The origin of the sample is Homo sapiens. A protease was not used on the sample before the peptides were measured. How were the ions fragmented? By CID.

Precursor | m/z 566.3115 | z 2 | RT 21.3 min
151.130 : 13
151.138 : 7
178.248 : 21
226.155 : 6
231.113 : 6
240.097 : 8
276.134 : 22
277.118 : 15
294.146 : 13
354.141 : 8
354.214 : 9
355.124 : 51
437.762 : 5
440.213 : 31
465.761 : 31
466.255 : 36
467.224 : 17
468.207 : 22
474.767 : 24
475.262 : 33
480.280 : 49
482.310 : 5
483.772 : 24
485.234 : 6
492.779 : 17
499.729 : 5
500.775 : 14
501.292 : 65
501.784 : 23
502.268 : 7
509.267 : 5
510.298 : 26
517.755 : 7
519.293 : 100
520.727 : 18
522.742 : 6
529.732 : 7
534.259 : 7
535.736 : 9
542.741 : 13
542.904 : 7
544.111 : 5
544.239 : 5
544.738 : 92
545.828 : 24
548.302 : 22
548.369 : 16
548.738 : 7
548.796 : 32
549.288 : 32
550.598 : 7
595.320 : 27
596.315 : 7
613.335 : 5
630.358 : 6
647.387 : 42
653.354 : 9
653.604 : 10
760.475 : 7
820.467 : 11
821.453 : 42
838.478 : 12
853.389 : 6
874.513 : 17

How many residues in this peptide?
Residues: 9.

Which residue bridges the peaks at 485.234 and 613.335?
With a residue mass of 128.095, lysine (K) matches the gap of 128.101.

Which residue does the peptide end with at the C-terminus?
Residue: phenylalanine (F).

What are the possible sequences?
{"QENLKPKQF": 0.99}

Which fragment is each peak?
226.155	KP internal
240.097	b2-H2O
276.134	y2-H2O
277.118	y2-NH3
294.146	y2
354.141	b3-H2O
354.214	PKQ internal
355.124	b3-NH3
437.762	y7(2+)
467.224	b4-H2O
468.207	b4-NH3
474.767	b8-H2O(2+)
475.262	b8-NH3(2+)
482.310	KPKQ internal
483.772	b8(2+)
485.234	b4
502.268	y4-NH3
519.293	y4
595.320	b5-H2O
613.335	b5
630.358	y5-NH3
647.387	y5
760.475	y6
820.467	b7-H2O
821.453	b7-NH3
838.478	b7
874.513	y7

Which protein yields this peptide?
Protein-tyrosine kinase 2-beta (PTK2B, Q14289), residues 219 to 227.

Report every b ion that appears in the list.
b4, b5, b7 and b8.

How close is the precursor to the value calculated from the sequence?
The theoretical value, m/z 566.3115, yields a relative error of 0.0 ppm.